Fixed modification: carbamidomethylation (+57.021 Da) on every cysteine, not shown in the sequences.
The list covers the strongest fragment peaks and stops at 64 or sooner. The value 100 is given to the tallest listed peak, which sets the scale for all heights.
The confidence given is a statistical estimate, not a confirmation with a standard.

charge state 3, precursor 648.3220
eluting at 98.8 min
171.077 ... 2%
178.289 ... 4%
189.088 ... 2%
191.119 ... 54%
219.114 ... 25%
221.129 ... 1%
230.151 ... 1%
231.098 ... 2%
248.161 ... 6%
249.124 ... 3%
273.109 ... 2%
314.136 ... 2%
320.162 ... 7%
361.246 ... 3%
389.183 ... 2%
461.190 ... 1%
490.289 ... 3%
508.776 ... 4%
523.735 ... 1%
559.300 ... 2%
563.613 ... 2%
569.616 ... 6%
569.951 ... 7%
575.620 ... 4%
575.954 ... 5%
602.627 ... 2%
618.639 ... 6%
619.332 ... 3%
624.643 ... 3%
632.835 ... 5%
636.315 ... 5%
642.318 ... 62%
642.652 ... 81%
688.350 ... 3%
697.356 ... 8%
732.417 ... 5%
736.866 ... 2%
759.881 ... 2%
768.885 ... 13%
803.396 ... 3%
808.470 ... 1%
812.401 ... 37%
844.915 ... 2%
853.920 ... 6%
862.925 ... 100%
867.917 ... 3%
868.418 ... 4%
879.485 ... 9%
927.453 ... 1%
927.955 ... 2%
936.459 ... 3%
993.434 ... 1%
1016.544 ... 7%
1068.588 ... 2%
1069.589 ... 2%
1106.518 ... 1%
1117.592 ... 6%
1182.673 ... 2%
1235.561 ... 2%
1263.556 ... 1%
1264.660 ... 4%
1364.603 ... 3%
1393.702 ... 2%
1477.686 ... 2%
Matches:
  AFTSE(me)EFTHFLEELTK: 0.90
Formula: C90H131N19O29 | Calculated mass: 1941.9360 Da | Mass error: +4.2 ppm | Backbone bonds with an ion: 14 of 15 | Species: Escherichia coli | Residues whose order the peaks leave open: T15-K16
Explained peaks: int(TS-H2O) at 171.077 | int(TS) at 189.088 | a(2) at 191.119 | b(2) at 219.114 | int(FT-CO) at 221.129 | y(2)-H2O at 230.151 | int(SE(me)) at 231.098 | y(2) at 248.161 | int(FT) at 249.124 | int(E(me)E) at 273.109 | b(3) at 320.162 | y(3) at 361.246 | b(4)-H2O at 389.183 | int(TSE(me)E) at 461.190 | y(4) at 490.289 | y(8)²⁺ at 508.776 | b(9)-H2O²⁺ at 523.735 | y(9)²⁺ at 559.300 | y(14)³⁺ at 575.620 | y(14)³⁺ isotope at 575.954 | y(5) at 619.332 | y(15)³⁺ at 624.643 | y(10)²⁺ at 632.835 | prec-H2O³⁺ at 642.318 | prec-NH3³⁺ at 642.652 | y(11)-H2O²⁺ at 688.350 | y(11)²⁺ at 697.356 | y(6) at 732.417 | y(12)-H2O²⁺ at 759.881 | y(12)²⁺ at 768.885 | y(13)-H2O²⁺ at 803.396 | y(13)²⁺ at 812.401 | y(14)-H2O²⁺ at 853.920 | y(14)²⁺ at 862.925 | y(7) at 879.485 | y(15)-H2O²⁺ at 927.453 | y(15)-NH3²⁺ at 927.955 | y(15)²⁺ at 936.459 | y(8) at 1016.544 | y(9) at 1117.592 | y(10) at 1264.660 | y(11) at 1393.702

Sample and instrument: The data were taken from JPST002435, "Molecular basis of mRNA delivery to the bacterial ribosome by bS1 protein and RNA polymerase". The sample under study is from Escherichia coli. Peptides were produced with trypsin as the protease. Fragmentation by HCD; spectra measured on Orbitrap Fusion Lumos.